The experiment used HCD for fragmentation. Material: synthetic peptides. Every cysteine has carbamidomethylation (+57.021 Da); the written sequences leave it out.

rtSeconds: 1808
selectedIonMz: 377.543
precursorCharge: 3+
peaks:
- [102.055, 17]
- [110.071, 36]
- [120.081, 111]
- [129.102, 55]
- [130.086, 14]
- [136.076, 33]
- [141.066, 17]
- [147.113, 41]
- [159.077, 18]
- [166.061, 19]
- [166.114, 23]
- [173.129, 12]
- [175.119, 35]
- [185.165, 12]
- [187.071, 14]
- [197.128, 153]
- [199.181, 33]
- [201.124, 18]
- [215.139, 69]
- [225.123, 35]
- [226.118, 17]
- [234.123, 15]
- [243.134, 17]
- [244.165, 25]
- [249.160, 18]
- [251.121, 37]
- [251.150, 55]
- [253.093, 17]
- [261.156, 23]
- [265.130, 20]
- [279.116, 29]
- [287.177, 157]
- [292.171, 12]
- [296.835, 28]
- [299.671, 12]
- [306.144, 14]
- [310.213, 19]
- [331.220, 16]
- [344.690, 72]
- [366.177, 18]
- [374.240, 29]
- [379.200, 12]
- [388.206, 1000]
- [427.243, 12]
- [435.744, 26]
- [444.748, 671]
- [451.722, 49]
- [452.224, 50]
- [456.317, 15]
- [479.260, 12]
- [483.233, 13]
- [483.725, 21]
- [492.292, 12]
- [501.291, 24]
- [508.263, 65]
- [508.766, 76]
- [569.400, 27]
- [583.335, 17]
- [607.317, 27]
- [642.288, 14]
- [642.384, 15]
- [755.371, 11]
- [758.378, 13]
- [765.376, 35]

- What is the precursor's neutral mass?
  Mass (neutral) 1129.607 Da, computed as (m/z − 1.00728) × 3.

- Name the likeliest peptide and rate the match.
  * ELISDLERR - 99%

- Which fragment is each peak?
  102.06: a1, 166.11: y2(2+), 173.13: int. IS-CO, 175.12: y1, 201.12: int. IS, 215.14: a2, 225.12: b2-H2O, 243.13: b2, 287.18: y4(2+), 296.84: y7(3+), 331.22: y2, 344.69: y5(2+), 379.20: y6-H2O(2+), 388.21: y6(2+), 435.74: y7-H2O(2+), 444.75: y7(2+), 501.29: y8(2+), 758.38: y6-NH3
Further peaks fit a co-eluting peptide: ILHDFELNK, charge 3, m/z 376.87; its peaks: 147.11: y1, 261.16: y2, 374.24: y3, 479.26: b4, 755.37: b6, 765.38: y6